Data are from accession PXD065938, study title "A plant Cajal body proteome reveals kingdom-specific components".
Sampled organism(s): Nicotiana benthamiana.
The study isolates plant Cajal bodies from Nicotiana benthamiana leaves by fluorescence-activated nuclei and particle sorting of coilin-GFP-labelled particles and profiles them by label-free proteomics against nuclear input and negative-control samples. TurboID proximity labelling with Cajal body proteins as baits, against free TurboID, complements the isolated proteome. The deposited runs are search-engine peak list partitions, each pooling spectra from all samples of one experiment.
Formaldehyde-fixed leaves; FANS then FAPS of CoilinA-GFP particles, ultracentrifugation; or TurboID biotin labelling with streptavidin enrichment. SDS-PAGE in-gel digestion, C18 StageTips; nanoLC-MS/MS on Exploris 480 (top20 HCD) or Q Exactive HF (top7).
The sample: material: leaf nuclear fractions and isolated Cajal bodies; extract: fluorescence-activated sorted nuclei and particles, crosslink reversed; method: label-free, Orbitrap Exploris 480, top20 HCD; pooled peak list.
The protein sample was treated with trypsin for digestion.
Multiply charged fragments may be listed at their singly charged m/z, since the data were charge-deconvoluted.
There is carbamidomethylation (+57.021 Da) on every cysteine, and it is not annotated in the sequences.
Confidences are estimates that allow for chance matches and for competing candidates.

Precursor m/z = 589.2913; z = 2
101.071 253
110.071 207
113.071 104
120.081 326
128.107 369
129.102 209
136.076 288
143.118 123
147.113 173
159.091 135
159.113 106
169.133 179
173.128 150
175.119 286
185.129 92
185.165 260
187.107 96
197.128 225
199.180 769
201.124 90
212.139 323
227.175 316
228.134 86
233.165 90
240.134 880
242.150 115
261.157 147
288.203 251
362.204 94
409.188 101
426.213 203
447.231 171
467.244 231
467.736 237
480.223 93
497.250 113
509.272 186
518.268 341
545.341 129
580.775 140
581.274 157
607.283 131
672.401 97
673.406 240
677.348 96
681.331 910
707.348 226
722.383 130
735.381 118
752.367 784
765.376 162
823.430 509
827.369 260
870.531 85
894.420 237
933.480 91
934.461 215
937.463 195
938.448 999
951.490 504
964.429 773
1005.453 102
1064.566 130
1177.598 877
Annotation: 938.448 (y8), 681.331 (y6), 240.134 (b2), 752.367 (y7), 518.268 (y5), 212.139 (a2), 136.076 (Imm-Y), 175.119 (y1), 101.071 (Imm-Q), 426.213 (b3), 447.231 (y4), 581.274 (parent-NH3++ isotope), 580.775 (parent-NH3++), 159.091 (Imm-W), 497.250 (b4), 409.188 (b3-NH3), 480.223 (b4-NH3)
Best hit: (+26)-VNWAYASGQR 75%